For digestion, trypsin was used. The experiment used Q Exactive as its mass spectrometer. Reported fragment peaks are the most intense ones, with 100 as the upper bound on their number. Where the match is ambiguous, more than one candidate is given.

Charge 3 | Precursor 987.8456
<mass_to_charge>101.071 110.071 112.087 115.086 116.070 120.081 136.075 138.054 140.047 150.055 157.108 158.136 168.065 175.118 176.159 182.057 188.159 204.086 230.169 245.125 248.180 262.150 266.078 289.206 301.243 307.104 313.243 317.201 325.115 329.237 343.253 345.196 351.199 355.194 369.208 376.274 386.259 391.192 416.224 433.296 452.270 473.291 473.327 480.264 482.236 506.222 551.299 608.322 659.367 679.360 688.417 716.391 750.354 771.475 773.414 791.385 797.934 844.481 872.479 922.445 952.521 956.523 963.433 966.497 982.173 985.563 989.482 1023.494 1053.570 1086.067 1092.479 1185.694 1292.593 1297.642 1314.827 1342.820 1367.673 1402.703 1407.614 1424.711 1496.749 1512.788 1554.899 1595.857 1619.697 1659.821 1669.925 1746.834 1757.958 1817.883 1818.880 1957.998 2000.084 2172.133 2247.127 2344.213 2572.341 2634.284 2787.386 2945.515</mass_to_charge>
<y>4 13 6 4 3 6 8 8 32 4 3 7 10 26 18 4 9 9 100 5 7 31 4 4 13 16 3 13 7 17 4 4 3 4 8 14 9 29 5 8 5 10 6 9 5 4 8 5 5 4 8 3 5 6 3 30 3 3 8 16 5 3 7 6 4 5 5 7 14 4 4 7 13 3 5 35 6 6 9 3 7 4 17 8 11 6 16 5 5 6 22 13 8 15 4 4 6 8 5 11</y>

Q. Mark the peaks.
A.
* 175.12 = y1 +R
* 262.15 = y2 +S
* 391.19 = y3 +E
* 506.22 = y4 +D
* 791.39 = y7 +ATI
* 963.43 = y9 +GD
* 1092.48 = y10 +E
* 1292.59 = y12 +SI
* 1407.61 = y13 +D
* 1619.70 = y15 +PD
* 329.24 = b1 +[+229.1629]-V
* 386.26 = b2 +G
* 473.29 = b3 +S
* 659.37 = b4 +W
* 716.39 = b5 +G
* 773.41 = b6 +G
* 872.48 = b7 +V
* 985.56 = b8 +L
* 1342.82 = b9 +K[+229.1629]
* 1554.90 = b11 +PD
* 1669.93 = b12 +D
* 1086.07 = b17++
* 2787.39 = b23
* 157.11 = y1-H2O
* 245.13 = y2-NH3
* 301.24 = a1
* 844.48 = a7
* 1314.83 = a9
* 982.17 = precursor-NH3+++
* 112.09 = imm. R-NH3
* 230.17 = tag ion

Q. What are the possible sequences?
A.
1) [+229.1629]-VGSWGGVLK[+229.1629]PDDSIEGDATIDESR | 99%

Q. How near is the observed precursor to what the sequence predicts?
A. Compared with the calculated m/z (987.8450), the error amounts to +0.6 ppm.

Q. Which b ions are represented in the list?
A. b1, b2, b3, b4, b5, b6, b7, b8, b9, b11, b12, b17 and b23.